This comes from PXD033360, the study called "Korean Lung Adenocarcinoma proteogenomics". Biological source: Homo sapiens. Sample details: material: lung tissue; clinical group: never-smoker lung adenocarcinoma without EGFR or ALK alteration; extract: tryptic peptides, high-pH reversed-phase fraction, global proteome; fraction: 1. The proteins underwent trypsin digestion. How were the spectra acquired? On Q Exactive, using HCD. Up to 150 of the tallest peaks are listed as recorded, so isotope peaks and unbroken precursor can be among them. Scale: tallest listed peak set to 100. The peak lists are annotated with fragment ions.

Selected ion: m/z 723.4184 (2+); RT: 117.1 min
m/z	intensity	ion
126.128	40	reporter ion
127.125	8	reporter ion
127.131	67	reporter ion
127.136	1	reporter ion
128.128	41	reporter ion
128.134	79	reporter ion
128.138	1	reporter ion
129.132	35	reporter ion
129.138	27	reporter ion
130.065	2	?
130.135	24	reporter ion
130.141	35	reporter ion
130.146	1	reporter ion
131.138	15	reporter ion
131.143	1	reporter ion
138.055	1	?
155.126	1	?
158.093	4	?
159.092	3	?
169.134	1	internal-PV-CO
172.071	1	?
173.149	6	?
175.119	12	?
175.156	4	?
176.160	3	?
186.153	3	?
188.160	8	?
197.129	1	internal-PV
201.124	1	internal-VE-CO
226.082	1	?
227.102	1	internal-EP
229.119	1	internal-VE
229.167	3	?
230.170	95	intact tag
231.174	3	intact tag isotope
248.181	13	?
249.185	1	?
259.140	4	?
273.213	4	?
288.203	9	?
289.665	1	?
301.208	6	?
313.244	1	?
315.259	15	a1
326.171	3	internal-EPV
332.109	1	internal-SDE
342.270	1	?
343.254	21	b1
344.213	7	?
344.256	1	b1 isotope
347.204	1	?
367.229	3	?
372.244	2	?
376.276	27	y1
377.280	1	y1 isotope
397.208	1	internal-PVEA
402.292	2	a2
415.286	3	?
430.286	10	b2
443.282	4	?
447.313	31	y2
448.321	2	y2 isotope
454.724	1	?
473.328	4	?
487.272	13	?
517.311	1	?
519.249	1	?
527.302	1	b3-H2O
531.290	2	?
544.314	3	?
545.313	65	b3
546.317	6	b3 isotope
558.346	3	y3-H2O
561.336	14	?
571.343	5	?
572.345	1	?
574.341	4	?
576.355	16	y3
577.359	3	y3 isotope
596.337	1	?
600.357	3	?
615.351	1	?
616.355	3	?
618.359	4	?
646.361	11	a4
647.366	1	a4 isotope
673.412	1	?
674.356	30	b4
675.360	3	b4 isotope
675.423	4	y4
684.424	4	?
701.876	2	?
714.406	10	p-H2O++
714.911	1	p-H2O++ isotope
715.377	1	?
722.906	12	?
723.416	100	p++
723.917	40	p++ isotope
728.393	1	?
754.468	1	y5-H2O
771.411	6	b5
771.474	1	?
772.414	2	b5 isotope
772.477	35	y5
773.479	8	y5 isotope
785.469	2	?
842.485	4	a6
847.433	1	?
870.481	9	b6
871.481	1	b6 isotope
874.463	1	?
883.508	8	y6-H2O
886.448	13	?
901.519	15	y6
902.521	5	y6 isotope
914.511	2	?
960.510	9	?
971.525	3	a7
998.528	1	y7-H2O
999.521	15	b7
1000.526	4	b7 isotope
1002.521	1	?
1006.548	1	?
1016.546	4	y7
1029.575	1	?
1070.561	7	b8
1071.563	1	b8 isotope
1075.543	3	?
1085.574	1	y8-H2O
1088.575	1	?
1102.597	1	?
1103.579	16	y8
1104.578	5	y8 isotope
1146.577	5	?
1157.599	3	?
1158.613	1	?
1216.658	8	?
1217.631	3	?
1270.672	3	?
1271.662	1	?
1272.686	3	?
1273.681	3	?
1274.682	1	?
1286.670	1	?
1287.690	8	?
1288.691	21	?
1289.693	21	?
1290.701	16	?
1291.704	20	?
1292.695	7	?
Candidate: (+229.16)-LSDEPVEAK(+229.16), confident
Modifications: a TMT 6/10/11-plex tag on the N-terminus and a TMT 6/10/11-plex tag on K9
Chemical formula: C58[13C]8H110N12[15N]2O21
Matched intensity: 74%
Cleavages seen: 8 of 8
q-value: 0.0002
Protein: Ribonuclease H2 subunit B (RNASEH2B, Q5TBB1)
Protein positions: 251-259
Stretches of unproven order: none
Probably co-isolated: (+229.16)-NVQLTENEIR/2 at m/z 722.90, with y1 175.119; y2 288.203; b2 443.282; y4 531.290; b3 571.343; b4 684.424; b5 785.469; y7 874.463; b6 914.511; y8 1002.521; b8 1157.599